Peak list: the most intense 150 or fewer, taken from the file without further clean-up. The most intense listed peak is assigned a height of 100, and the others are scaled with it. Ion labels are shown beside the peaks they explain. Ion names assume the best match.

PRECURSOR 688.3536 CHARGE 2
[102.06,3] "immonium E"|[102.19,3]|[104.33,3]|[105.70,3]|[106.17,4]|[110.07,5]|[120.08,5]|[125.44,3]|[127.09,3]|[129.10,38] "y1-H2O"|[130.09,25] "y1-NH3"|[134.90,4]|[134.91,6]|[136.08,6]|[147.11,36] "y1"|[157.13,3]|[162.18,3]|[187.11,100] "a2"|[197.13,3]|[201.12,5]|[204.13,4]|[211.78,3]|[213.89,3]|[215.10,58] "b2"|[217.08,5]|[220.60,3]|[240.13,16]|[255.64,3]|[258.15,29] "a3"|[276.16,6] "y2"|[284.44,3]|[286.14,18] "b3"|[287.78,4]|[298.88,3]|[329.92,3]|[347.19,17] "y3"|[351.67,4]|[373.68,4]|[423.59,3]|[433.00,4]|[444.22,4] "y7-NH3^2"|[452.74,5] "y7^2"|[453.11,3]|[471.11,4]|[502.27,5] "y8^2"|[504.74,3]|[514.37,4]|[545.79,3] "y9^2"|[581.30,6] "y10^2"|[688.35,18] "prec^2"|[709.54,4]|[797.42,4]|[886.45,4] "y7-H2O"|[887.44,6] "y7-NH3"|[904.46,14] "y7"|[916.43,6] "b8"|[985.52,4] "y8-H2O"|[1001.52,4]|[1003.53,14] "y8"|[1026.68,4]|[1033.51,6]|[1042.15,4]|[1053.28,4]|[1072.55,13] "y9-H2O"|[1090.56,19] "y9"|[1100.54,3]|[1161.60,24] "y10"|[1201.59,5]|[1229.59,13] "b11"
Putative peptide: DVASVC(+57.02)RQLAEK
Est. probability: 0.99
Modifications: carbamidomethylation on C6; Precursor mass error: +0.1 ppm; Explained intensity: 73%; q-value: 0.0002; Protein's organism: Mus musculus; Neutral mass: 1374.693 Da; Order not fixed by the main ion series: D1-V2, C6-Q8

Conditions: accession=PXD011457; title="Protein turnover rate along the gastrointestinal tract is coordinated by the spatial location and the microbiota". This sample is of Mus musculus origin. Experimental condition: treatment: germ-free. The enzyme used for digestion was trypsin. Ion dissociation was performed by HCD.